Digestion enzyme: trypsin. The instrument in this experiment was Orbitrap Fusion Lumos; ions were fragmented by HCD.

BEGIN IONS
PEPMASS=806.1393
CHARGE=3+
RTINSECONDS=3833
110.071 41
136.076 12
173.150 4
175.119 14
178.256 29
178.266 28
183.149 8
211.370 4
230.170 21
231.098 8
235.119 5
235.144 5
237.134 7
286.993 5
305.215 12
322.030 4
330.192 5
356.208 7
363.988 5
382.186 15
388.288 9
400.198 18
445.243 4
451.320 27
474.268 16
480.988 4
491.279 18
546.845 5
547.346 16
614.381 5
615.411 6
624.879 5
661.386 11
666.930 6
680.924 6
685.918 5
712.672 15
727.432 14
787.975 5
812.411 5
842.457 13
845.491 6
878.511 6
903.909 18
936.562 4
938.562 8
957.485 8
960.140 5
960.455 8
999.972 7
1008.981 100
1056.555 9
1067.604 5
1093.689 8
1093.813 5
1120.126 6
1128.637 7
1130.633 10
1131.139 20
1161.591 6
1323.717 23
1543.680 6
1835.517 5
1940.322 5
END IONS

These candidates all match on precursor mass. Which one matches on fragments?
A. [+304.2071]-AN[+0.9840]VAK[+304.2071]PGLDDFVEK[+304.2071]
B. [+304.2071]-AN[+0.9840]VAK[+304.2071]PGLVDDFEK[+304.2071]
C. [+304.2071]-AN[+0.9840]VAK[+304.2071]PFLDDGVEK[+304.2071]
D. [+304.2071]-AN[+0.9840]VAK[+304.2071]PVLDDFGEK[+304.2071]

Best fit: B

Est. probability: 98%
Fragment annotation:
y1	451.320
y3	727.432
y4	842.457
y5	957.485
y6	1056.555
y9	1323.717
y10++	878.511
b2	491.279
b4	661.386
b5	1093.689
b5++	547.346
b8++	680.924
b10++	787.975
b11++	845.491
intact tag	305.215